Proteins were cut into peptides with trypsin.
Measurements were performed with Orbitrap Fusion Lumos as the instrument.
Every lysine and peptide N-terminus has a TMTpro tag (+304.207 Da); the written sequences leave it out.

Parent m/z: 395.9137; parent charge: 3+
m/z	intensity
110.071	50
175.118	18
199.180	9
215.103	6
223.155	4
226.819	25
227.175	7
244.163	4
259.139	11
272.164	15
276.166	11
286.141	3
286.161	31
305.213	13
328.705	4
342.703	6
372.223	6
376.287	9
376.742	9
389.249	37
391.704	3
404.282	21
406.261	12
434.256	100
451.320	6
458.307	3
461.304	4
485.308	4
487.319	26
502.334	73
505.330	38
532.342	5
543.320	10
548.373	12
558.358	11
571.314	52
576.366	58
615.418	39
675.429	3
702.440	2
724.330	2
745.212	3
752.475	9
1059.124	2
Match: EHLLLTR - secure
Monoisotopic mass: 1184.7202 Da | Precursor mass error: -0.8 ppm | Backbone bonds with an ion: 6 of 6 | Order not fixed by the main ion series: none
Explained peaks:
434.256,b1
502.334,y4
571.314,b2
110.071,H immonium
615.418,y5
389.249,y3
286.161,b2(2+)
175.118,y1
305.213,whole tag
406.261,a1
259.139,y2-NH3
276.166,y2
543.320,a2
199.180,int. LL-CO
376.742,y6(2+)
752.475,y6
227.175,int. LL
342.703,b3(2+)
372.223,y3-NH3
485.308,y4-NH3